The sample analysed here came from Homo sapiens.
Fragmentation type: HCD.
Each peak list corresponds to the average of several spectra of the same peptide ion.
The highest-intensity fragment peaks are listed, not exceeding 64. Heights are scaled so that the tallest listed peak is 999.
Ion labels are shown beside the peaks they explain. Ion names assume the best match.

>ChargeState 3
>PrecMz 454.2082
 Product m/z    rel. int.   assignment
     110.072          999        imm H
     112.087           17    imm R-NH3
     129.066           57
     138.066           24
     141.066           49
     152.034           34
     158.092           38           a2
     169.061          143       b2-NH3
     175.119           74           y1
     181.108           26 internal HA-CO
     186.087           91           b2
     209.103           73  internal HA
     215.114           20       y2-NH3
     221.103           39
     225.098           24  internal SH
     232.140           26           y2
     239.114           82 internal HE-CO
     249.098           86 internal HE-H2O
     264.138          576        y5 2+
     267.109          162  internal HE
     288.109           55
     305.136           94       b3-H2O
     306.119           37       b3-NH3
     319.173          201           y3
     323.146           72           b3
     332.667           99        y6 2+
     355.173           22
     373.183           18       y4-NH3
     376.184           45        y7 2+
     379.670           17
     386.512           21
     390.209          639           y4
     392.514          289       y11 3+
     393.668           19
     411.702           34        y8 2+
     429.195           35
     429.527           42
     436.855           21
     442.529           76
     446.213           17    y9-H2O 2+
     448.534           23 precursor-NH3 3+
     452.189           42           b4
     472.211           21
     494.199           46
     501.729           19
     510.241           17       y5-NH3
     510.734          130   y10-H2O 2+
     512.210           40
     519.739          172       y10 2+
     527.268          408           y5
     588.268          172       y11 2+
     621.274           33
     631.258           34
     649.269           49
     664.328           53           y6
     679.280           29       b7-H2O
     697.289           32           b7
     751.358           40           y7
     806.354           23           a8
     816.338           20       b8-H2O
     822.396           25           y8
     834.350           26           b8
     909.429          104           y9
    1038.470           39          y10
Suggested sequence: GQHESASHHASGR, probability 99%
Formula: C53H81N23O20
Calculated monoisotopic mass: 1359.6028 Da
Matched intensity: 88%
Backbone bonds with an ion: 11 of 12
Organism: Homo sapiens
Residues whose order the peaks leave open: G1-Q2